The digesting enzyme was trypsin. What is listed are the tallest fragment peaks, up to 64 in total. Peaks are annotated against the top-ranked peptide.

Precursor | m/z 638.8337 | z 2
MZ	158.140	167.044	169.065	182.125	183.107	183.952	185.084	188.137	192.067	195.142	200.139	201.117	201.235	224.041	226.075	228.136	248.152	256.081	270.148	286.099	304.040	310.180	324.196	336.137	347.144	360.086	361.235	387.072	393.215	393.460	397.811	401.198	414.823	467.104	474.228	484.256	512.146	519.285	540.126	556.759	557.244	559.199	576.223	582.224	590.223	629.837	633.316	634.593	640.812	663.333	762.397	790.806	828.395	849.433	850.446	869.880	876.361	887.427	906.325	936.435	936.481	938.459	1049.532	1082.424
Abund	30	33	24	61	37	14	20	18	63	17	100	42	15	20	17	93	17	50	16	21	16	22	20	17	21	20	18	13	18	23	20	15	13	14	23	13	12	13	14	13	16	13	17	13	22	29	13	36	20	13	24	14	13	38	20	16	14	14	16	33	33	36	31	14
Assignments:
200.14	a2
228.14	b2
248.15	y2
324.20	b3-NH3
361.24	y3
629.84	precursor-H2O 2+
762.40	y7
828.40	b8-NH3
849.43	y8
850.45	y8 13C
936.48	y9
1049.53	y10
Best hit: QVLSSENSALTK
Match probability: 0.99
Other possibilities: none found
Modified residues: none
Molecular formula: C53H93N15O21
Intensity explained: 28%
Bonds covered: 6 of 11
Precursor neutral mass: 1275.653 Da
Residues the ladder does not order: Q1-V2, E6-A9, T11-K12